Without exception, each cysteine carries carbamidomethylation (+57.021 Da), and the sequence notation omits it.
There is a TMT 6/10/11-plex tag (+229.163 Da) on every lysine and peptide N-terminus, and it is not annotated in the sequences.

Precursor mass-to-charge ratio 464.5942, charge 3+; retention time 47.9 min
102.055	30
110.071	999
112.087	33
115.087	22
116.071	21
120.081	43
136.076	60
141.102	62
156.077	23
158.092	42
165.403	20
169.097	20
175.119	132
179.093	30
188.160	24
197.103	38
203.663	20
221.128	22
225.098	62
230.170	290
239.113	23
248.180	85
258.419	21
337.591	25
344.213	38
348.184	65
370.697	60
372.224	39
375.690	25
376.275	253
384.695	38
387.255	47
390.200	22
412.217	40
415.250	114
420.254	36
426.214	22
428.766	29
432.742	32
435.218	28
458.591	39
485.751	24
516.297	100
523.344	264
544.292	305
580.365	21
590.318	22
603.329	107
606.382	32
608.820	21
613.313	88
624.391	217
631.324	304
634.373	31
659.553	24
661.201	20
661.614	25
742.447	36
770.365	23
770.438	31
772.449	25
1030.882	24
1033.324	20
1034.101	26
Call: GGAESHTFK (99%)
PTMs: only the fixed ones | Monoisotopic mass: 1390.7611 Da | Error: -0.2 ppm | Cleavages seen: 7 of 8 | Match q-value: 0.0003 | Observed mass: 1390.761 Da
Annotation: imm E at 102.055, imm H at 110.071, imm F at 120.081, SH-CO internal at 197.103, SH internal at 225.098, whole tag at 230.170, HT internal at 239.113, b2 at 344.213, y4-H2O 2+ at 372.224, b6-H2O 2+ at 375.690, y1 at 376.275, b6 2+ at 384.695, a3 at 387.255, b3 at 415.250, b7-H2O 2+ at 426.214, b7 2+ at 435.218, prec-H2O 3+ at 458.591, a4 at 516.297, y2 at 523.344, b4 at 544.292, a5 at 603.329, y3-H2O at 606.382, b5-H2O at 613.313, y3 at 624.391, b5 at 631.324

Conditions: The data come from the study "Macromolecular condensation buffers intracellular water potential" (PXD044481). The analysed material came from Mus musculus. Primary mouse lung fibroblasts were adapted for two weeks to different temperatures and medium osmolarities to study proteome and phosphoproteome adaptation to changes in water potential. Ten samples (five conditions in duplicate) were TMT-labelled, pooled and fractionated. Conditions of this sample: material: primary lung fibroblasts; tmt channels: control, hypoosmotic, hyperosmotic, low temperature, high temperature (duplicates) mixed in one run. The proteins had been digested by trypsin. The instrument was Q Exactive, and the fragmentation method was HCD.